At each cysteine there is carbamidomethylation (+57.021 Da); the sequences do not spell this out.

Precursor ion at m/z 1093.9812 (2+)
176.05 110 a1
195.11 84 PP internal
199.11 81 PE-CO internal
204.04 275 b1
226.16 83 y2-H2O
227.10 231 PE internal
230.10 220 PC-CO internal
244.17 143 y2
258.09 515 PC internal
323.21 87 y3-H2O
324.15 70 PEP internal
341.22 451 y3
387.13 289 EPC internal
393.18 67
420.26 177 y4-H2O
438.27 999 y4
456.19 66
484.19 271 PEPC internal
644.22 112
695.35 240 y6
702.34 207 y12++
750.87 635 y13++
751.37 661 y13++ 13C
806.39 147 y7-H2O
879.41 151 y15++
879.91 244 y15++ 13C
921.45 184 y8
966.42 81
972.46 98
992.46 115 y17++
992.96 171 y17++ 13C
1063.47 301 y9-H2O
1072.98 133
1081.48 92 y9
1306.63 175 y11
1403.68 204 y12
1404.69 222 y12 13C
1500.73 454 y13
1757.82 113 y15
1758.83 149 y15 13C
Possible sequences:
  [Carbamyl]-CPEPCPPPKCPEPCPPPK (secure, 99%)
Mods: carbamylation on the N-terminus; Theoretical neutral mass: 2185.9417 Da; Precursor mass error: +2.8 ppm

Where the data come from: The specimen is from Homo sapiens. Experimental condition: material: lung tissue; clinical group: lung squamous cell carcinoma tumor; method: label-free LC-MS/MS, Q Exactive, basic reversed-phase fractionation; fraction: bRPLC fraction 02. Proteins were digested with trypsin. For these spectra the fragmentation method was HCD.